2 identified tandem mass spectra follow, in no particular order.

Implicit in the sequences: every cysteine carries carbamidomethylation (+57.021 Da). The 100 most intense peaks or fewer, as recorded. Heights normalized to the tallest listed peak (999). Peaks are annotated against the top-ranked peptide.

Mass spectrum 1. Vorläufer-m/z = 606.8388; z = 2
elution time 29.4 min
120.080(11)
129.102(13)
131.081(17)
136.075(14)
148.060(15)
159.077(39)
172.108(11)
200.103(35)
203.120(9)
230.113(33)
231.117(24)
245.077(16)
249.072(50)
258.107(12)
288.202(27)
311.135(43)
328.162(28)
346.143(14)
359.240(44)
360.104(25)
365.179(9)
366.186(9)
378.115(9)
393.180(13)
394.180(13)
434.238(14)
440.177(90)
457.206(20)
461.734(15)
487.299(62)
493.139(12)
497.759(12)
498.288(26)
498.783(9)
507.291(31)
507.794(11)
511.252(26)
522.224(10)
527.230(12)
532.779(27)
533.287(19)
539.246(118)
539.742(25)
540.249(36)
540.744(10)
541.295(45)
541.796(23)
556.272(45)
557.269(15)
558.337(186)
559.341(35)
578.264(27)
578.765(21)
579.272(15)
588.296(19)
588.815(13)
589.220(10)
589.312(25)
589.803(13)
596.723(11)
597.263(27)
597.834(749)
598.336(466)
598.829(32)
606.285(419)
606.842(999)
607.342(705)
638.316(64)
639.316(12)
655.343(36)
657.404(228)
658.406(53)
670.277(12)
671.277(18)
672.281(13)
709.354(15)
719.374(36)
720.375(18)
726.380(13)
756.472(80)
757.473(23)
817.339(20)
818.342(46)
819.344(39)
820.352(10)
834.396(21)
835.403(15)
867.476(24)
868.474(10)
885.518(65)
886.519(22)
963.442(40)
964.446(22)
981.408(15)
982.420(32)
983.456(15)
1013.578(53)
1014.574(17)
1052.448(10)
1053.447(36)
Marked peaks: [(288.202, "y2"), (359.240, "y3"), (487.299, "y4"), (558.337, "y5"), (657.404, "y6"), (756.472, "y7"), (885.518, "y8"), (1013.578, "y9"), (507.291, "y9^2"), (200.103, "b2"), (328.162, "b3"), (457.206, "b4"), (556.272, "b5"), (655.343, "b6"), (726.380, "b7"), (541.295, "b10^2"), (498.288, "y9-18^2"), (498.783, "y9-17^2"), (311.135, "b3-17"), (440.177, "b4-17"), (539.246, "b5-17"), (638.316, "b6-17"), (709.354, "b7-17"), (532.779, "b10-17^2"), (172.108, "a2"), (597.834, "prec-18^2"), (606.842, "prec^2"), (230.113, "internal-QE-28"), (258.107, "internal-QE"), (507.794, "y9^2 M+1"), (540.249, "b5-17 M+1"), (541.796, "b10^2 M+1"), (559.341, "y5 M+1"), (598.336, "prec-18^2 M+1"), (607.342, "prec^2 M+1"), (639.316, "b6-17 M+1"), (658.406, "y6 M+1"), (757.473, "y7 M+1"), (886.519, "y8 M+1"), (1014.574, "y9 M+1")]
Best candidate: QAQEVVAQARL
Estimated confidence: 0.99
PTMs: none
Precursor error: +0.7 ppm
Intensity explained: 75%
Stretches of unproven order: Q1-A2

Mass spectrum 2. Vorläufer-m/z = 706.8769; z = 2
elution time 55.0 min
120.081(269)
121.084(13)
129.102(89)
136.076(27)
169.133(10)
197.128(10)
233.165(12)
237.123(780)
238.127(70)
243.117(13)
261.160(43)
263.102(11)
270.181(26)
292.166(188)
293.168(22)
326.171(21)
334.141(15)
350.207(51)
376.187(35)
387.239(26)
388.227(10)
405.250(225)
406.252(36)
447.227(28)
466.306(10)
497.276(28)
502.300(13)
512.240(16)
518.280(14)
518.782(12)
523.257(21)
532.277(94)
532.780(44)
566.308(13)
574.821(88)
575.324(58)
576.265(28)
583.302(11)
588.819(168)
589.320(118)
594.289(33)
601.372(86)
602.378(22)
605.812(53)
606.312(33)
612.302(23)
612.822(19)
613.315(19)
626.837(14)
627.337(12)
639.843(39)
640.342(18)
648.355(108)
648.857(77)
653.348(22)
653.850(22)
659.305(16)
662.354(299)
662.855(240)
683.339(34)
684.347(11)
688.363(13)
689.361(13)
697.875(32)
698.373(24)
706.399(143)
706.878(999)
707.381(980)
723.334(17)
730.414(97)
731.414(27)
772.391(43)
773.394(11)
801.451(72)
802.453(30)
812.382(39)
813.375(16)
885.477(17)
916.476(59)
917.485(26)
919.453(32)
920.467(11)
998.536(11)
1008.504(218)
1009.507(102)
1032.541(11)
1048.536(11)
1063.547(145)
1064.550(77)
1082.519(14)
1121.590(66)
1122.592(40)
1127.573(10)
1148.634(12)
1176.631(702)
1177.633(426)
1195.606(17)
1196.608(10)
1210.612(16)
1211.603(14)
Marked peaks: [(237.123, "y2"), (350.207, "y3"), (497.276, "y4"), (612.302, "y5"), (683.339, "y6"), (812.382, "y7"), (1008.504, "y9"), (1121.590, "y10"), (292.166, "b2"), (405.250, "b3"), (502.300, "b4"), (601.372, "b5"), (730.414, "b6"), (801.451, "b7"), (916.476, "b8"), (1063.547, "b9"), (532.277, "b9^2"), (1176.631, "b10"), (588.819, "b10^2"), (662.354, "b11^2"), (594.289, "y5-18"), (387.239, "b3-18"), (388.227, "b3-17"), (653.348, "b11-18^2"), (1148.634, "a10"), (697.875, "prec-18^2"), (706.878, "prec^2"), (169.133, "internal-PV-28"), (197.128, "internal-PV"), (233.165, "internal-FL-28"), (261.160, "internal-FL"), (263.102, "internal-DF"), (326.171, "internal-PVE"), (334.141, "internal-ADF"), (376.187, "internal-DFL"), (447.227, "internal-ADFL"), (523.257, "internal-DFLF"), (659.305, "internal-PVEADF"), (120.081, "imm(F)"), (136.076, "imm(Y)"), (121.084, "imm(F) M+1"), (238.127, "y2 M+1"), (293.168, "b2 M+1"), (406.252, "b3 M+1"), (532.780, "b9^2 M+1"), (589.320, "b10^2 M+1"), (602.378, "b5 M+1"), (653.850, "b11-18^2 M+1"), (662.855, "b11^2 M+1"), (684.347, "y6 M+1"), (698.373, "prec-18^2 M+1"), (707.381, "prec^2 M+1"), (731.414, "b6 M+1"), (802.453, "b7 M+1"), (917.485, "b8 M+1"), (1009.507, "y9 M+1"), (1064.550, "b9 M+1"), (1122.592, "y10 M+1"), (1177.633, "b10 M+1")]
Best candidate: YKIPVEADFLFA
Estimated confidence: 0.99
PTMs: none
Precursor error: +0.3 ppm
Intensity explained: 86%
Stretches of unproven order: Y1-K2

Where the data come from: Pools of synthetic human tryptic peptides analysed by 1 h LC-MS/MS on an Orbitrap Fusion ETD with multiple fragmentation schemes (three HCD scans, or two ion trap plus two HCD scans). Recorded for this sample: run type: standard. Precursors were fragmented using HCD. Material: synthetic peptides.